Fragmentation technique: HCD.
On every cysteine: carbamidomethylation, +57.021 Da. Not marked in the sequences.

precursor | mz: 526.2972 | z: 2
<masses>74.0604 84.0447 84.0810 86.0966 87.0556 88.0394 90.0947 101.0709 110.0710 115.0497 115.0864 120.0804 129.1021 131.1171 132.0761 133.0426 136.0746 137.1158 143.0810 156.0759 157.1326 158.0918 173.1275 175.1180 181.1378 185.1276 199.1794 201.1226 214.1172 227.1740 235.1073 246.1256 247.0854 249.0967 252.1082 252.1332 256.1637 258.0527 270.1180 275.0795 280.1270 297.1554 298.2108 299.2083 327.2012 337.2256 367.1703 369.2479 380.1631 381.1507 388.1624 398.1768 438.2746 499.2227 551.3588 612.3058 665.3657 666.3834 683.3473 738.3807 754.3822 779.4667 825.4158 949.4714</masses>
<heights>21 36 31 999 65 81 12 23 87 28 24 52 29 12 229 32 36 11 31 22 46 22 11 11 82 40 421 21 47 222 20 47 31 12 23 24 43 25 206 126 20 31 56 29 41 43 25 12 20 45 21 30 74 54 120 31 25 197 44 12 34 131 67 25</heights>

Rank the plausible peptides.
1) ILAAALTQHN, probability 0.99

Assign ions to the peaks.
y2 270.1180 | y3 398.1768 | y4 499.2227 | y5 612.3058 | y6 683.3473 | y7 754.3822 | y8 825.4158 | b2 227.1740 | b3 298.2108 | b4 369.2479 | y1-H2O 115.0497 | y2-H2O 252.1082 | y3-H2O 380.1631 | y3-NH3 381.1507 | a2 199.1794 | int(AA-CO) 115.0864 | int(AA) 143.0810 | int(LA-CO) 157.1326 | int(LA) 185.1276 | int(AAA) 214.1172 | int(LAA) 256.1637 | int(LAAA) 327.2012 | int(TQH) 367.1703 | T immonium 74.0604 | Q-NH3 immonium 84.0447 | L/I immonium 86.0966 | N immonium 87.0556 | Q immonium 101.0709 | H immonium 110.0710

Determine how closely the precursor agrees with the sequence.
Calculated m/z 526.2984 implies an error of -2.2 ppm.

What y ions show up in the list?
y2, y3, y4, y5, y6, y7 and y8.